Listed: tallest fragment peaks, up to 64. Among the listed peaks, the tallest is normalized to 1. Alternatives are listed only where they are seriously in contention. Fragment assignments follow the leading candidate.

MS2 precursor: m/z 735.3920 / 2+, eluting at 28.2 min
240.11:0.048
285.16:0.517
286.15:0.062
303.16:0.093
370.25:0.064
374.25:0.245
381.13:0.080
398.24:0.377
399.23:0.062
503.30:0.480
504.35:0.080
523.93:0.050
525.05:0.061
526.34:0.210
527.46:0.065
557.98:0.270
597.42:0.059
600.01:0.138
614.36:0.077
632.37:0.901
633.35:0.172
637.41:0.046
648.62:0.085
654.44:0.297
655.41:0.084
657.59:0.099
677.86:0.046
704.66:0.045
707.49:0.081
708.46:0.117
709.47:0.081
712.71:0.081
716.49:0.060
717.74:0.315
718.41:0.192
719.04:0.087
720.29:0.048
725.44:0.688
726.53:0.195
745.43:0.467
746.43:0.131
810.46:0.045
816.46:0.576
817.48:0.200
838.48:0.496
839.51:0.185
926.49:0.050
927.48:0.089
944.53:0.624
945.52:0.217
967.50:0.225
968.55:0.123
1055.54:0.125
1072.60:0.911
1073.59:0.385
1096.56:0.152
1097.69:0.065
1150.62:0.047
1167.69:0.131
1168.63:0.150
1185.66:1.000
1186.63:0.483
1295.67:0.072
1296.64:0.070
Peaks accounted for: b2 at 285.16, y2 at 303.16, a3 at 370.25, y3 at 374.25, b3-NH3 at 381.13, b3 at 398.24, b3 isotope at 399.23, y4 at 503.30, y4 isotope at 504.35, b4 at 526.34, b4 isotope at 527.46, y5-H2O at 614.36, y5 at 632.37, y5 isotope at 633.35, b5-NH3 at 637.41, b5 at 654.44, b5 isotope at 655.41, y11++ at 657.59, b6-H2O at 707.49, b6-NH3 at 708.46, b6 at 725.44, y6 at 745.43, y6 isotope at 746.43, a7 at 810.46, y7 at 816.46, y7 isotope at 817.48, b7 at 838.48, b7 isotope at 839.51, y8-H2O at 926.49, y8-NH3 at 927.48, y8 at 944.53, y8 isotope at 945.52, b8 at 967.50, b8 isotope at 968.55, y9-NH3 at 1055.54, y9 at 1072.60, y9 isotope at 1073.59, b9 at 1096.56, b9 isotope at 1097.69, b10-NH3 at 1150.62, b10 at 1167.69, y10-NH3 at 1168.63, y10 at 1185.66, y10 isotope at 1186.63
Match: (+57.02)-VQIQQAIEEAQR, 85%; alternatively something unlisted, 15%
Modifications: carbamidomethylation on the N-terminus
Monoisotopic mass: 1468.7634 Da
Mass error: +4.1 ppm
Bond coverage: 10 of 11
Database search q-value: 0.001
Protein: PspA protein (pspA, P9WHP5)
Residues: 28-39
Species: Mycobacterium tuberculosis
Observed mass: 1468.769 Da
Residues whose order the peaks leave open: Q11-R12

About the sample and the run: The sample was obtained from Mycobacterium tuberculosis variant bovis BCG. Sample details: strain: BCG; material: membrane vesicles; extract: SDS-PAGE in-gel tryptic digest. Digestion enzyme: trypsin. Instrument = LTQ Orbitrap Velos Pro. Fragment masses are of low resolution, good to about 0.5 m/z.